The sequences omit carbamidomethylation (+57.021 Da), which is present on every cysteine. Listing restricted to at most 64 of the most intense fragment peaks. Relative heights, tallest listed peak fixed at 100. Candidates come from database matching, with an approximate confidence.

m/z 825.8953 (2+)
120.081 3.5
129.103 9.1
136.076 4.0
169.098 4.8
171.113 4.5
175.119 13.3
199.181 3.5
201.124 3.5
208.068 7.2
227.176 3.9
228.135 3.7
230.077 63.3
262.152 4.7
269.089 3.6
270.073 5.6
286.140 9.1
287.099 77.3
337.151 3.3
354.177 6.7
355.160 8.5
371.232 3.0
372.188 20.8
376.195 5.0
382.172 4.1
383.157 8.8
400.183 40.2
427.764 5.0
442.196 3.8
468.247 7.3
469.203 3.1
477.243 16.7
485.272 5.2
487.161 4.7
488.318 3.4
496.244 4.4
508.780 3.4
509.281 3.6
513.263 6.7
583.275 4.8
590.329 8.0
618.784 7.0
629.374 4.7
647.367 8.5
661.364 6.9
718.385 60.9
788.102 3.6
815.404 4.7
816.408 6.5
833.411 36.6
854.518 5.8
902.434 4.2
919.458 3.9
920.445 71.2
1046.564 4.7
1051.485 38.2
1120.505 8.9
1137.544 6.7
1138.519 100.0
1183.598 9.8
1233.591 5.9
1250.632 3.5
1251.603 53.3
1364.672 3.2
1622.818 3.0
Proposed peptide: NDGLLSMSN(deam)GAITNSR [99%]
Precursor mass error: +4.9 ppm | Matched intensity: 82% | Bond coverage: 14 of 15 | Residues whose order the peaks leave open: N1-D2
Annotated peaks: 175.119 = y1, 262.152 = y2, 376.195 = y3, 477.243 = y4, 590.329 = y5, 661.364 = y6, 718.385 = y7, 833.411 = y8, 920.445 = y9, 1051.485 = y10, 1138.519 = y11, 1251.603 = y12, 230.077 = b2, 287.099 = b3, 400.183 = b4, 513.263 = b5, 815.404 = y8-H2O, 902.434 = y9-H2O, 1120.505 = y11-H2O, 1233.591 = y12-H2O, 269.089 = b3-H2O, 270.073 = b3-NH3, 382.172 = b4-H2O, 383.157 = b4-NH3, 496.244 = b5-NH3, 583.275 = b6-NH3, 372.188 = a4, 485.272 = a5, 171.113 = GL internal, 199.181 = LL-CO internal, 201.124 = LS internal, 227.176 = LL internal, 286.140 = DGL internal, 371.232 = GLLS internal

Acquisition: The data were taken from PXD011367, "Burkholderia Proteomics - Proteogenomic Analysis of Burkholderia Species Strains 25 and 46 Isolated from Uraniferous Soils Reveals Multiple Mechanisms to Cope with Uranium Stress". Sample source (organism): Burkholderia sp. H5.7(2011). Sample details: strain: SRS-46; genome: SAMN08567954; material: cells; treatment: untreated (no uranium); dose: 0 µM uranium; time: 1 day; medium: 4 M medium with 0.04% yeast extract. The protease here was trypsin. The spectra were recorded on Q Exactive.